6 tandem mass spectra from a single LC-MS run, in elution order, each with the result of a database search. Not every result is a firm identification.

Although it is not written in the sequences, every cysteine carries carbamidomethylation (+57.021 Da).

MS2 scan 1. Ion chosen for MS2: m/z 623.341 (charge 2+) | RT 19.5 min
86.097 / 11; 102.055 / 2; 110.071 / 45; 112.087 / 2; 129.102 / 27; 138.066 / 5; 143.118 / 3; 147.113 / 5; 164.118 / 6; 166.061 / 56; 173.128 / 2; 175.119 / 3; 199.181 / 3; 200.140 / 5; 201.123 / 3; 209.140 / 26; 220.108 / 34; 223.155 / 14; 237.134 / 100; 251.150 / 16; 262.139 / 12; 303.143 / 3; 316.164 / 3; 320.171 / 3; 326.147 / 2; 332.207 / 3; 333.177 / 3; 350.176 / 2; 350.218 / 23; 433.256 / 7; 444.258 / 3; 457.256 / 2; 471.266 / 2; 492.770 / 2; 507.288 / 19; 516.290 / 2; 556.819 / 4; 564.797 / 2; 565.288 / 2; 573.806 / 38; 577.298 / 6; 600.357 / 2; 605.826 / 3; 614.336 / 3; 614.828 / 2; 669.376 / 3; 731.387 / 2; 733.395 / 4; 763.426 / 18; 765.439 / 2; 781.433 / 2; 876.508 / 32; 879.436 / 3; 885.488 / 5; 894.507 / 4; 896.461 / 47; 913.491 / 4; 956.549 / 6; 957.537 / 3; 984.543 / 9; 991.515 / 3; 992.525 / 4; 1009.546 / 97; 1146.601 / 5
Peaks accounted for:
86.097	L/I immonium
110.071	H immonium
112.087	R-NH3 immonium
200.140	int(AK)
209.140	a2
223.155	int(HL-CO)
237.134	b2
251.150	int(HL)
262.139	y2
316.164	int(PFA)
320.171	int(YR)
332.207	b3-H2O
333.177	y3
350.218	b3
433.256	int(LYR)
444.258	int(PFAK)
457.256	b7^2
492.770	b8^2
556.819	b9^2
564.797	y9-H2O^2
565.288	y9-NH3^2
573.806	y9^2
577.298	y5
614.336	p-H2O^2
614.828	p-NH3^2
669.376	b5
733.395	y6
879.436	y7-NH3
896.461	y7
956.549	a8
984.543	b8
992.525	y8-NH3
1009.546	y8
1146.601	y9
Peptide matches:
1. VHLYRPFAKD (0.99)
Molecular formula: C59H88N16O14
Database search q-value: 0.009
From protein: Pyruvate:ferredoxin oxidoreductase (nifJ, E6MEU9)
Species: Pseudoramibacter alactolyticus

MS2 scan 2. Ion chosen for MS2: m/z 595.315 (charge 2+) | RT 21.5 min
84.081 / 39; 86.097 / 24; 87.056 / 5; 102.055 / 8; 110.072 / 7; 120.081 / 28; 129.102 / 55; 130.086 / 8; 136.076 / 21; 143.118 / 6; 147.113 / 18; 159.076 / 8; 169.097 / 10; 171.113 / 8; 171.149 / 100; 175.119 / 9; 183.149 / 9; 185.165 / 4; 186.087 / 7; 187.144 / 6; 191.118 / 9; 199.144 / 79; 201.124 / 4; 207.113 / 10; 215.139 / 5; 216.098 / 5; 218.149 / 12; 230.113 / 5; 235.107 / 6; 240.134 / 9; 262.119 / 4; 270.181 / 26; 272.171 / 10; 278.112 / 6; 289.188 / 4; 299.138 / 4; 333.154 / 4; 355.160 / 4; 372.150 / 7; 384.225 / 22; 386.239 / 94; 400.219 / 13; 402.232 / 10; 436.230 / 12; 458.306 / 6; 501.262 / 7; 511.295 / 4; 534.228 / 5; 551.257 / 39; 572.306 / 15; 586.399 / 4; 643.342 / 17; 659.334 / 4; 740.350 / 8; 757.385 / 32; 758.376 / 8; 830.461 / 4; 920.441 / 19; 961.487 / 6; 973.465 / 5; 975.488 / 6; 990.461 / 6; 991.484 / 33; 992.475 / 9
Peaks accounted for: -
Peptide matches: no peptide assigned

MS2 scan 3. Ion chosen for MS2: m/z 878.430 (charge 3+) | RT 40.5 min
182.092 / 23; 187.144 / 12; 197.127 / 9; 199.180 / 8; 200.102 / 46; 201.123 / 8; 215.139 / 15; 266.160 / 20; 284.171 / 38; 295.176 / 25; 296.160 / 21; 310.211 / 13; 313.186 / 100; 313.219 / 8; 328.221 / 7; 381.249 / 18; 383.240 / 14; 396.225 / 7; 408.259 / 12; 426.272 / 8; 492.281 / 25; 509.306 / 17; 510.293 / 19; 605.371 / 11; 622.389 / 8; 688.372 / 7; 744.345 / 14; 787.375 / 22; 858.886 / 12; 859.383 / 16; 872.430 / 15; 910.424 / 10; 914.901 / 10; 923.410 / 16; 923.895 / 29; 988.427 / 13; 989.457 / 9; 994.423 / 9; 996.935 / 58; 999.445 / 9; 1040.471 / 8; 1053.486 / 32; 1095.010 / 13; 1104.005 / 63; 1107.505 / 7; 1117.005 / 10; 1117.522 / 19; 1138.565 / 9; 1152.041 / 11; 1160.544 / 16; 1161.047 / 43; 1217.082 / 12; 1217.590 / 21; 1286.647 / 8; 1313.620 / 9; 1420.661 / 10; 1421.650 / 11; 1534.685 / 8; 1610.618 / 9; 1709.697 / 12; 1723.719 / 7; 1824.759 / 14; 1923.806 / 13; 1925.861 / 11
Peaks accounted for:
182.092	b3-H2O
200.102	b3
295.176	b4-H2O
310.211	int(IIT-H2O)
313.186	b4
328.221	int(IIT)
408.259	b5-H2O
426.272	b5
509.306	b6-H2O
872.430	p-NH3^3
989.457	y19^2
1053.486	y20^2
1095.010	y21-H2O^2
1104.005	y21^2
1152.041	y22-NH3^2
1160.544	y22^2
1161.047	y22^2 isotope
1217.082	y23^2
1217.590	y23^2 isotope
Peptide matches:
1. AGAIITQPGCGLCCGRAGGILTDGEK at M+1 (0.60)
2. none of these (0.40)

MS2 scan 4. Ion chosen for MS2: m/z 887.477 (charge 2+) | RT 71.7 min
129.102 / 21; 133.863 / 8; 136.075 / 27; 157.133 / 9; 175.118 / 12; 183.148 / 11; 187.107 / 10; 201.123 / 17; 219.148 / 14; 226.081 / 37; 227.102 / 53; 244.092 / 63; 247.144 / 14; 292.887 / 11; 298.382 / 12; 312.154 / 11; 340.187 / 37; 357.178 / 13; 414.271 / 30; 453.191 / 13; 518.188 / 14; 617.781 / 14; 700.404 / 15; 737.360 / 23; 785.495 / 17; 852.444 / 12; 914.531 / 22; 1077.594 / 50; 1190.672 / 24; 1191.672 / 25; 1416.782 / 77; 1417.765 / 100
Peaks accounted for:
136.075	Y immonium
175.118	y1
226.081	b2-H2O
227.102	int(PE)
244.092	b2
340.187	int(LPE)
357.178	b3
785.495	y7
914.531	y8
1077.594	y9
1190.672	y10
1191.672	y10 isotope
1416.782	y12
Peptide matches:
1. ENLPEIYEELIAIAR at M+1 (0.99)
Molecular formula: C80H129N19O26
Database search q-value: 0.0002
From protein: Pyruvate, phosphate dikinase (ppdK, E6MEY3)
Species: Pseudoramibacter alactolyticus

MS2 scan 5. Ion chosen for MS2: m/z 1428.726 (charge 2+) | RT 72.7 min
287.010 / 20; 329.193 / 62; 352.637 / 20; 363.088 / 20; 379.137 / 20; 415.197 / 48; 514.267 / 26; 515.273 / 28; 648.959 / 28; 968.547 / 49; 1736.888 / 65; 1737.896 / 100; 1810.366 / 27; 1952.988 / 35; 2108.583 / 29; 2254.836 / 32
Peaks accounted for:
329.193	y3
415.197	b3
514.267	b4
515.273	b4 isotope
968.547	y9
1736.888	y17
1737.896	y17 isotope
Peptide matches:
1. DLWVFIETNPDGSAQNVGLELLNPGR at M+2 (0.45)
2. DLWVFIETN[Deamidated]PDGSAQNVGLELLNPGR at M+1 (0.15)
3. none of these (0.40)

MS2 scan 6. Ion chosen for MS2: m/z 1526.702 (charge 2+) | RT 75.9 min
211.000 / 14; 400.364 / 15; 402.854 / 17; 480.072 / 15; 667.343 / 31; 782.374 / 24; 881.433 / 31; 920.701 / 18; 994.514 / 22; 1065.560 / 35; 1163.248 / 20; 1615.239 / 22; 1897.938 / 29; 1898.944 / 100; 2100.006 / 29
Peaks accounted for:
667.343	y5
782.374	y6
881.433	y7
994.514	y8
1065.560	y9
1897.938	y16
1898.944	y16 isotope
Peptide matches:
1. AVYDNM[Oxidation]NEAEPMDQFTLAIVDDLTYR at M+2 (0.55)
2. none of these (0.45)

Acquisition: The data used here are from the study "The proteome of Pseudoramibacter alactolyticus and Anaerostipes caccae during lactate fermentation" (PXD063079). Species listed for the study: Anaerostipes caccae and Pseudoramibacter alactolyticus. Proteomics of the chain-elongating bacteria Pseudoramibacter alactolyticus and Anaerostipes caccae grown on lactate with added acetate. For P. alactolyticus, the effect of leaving out acetate on the soluble proteome was also tested by comparing cultures grown on lactate with and without acetate. Recorded for this sample: material: cells; time: mid-exponential phase. Proteolysis was carried out with trypsin. The instrument in this experiment was Q Exactive; ions were fragmented by HCD.